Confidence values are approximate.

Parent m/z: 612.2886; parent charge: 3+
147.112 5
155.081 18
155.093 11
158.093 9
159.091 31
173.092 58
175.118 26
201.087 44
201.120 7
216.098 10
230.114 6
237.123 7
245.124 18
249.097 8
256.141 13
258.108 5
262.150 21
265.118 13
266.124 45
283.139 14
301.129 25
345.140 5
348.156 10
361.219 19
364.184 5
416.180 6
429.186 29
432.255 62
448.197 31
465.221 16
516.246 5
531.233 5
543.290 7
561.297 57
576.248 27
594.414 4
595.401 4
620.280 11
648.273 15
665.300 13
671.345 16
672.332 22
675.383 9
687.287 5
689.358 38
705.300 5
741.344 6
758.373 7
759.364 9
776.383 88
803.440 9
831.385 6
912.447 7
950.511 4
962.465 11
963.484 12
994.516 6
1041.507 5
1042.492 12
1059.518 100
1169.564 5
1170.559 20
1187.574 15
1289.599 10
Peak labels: y1 (175.118) | y2 (262.150) | y3 (361.219) | y4 (432.255) | y5 (561.297) | y6 (689.358) | y7 (776.383) | y8 (962.465) | y9 (1059.518) | y10 (1187.574) | b2 (201.087) | b3 (348.156) | b5 (648.273) | y1-NH3 (158.093) | y2-NH3 (245.124) | y5-H2O (543.290) | y6-H2O (671.345) | y6-NH3 (672.332) | y7-H2O (758.373) | y7-NH3 (759.364) | y9-H2O (1041.507) | y9-NH3 (1042.492) | y10-H2O (1169.564) | y10-NH3 (1170.559) | a2 (173.092) | a5 (620.280) | int(SQ) (216.098) | int(QE-CO) (230.114) | int(QE) (258.108) | int(HQ) (266.124) | int(YH) (301.129) | int(SQE) (345.140) | int(YHQ) (429.186) | int(FYH) (448.197) | Imm-W (159.091)
Likeliest peptide: AEFYHQPWSQEAVSR - confident, 99%
Modified residues: none
Molecular formula: C83H115N23O25
Monoisotopic mass: 1833.8434 Da
Precursor mass error: +0.3 ppm
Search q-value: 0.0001
Order not fixed by the main ion series: A1-E2, Y4-H5

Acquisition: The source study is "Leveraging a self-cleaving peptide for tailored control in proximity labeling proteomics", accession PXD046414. The sample derives from Homo sapiens. Recorded for this sample: material: cells; extract: streptavidin pull-down of biotinylated proteins. The sample was digested using trypsin. Mass spectrometer used: Q Exactive HF. The peak lists were processed by MaxQuant, which moves fragments of known charge to their 1+ m/z.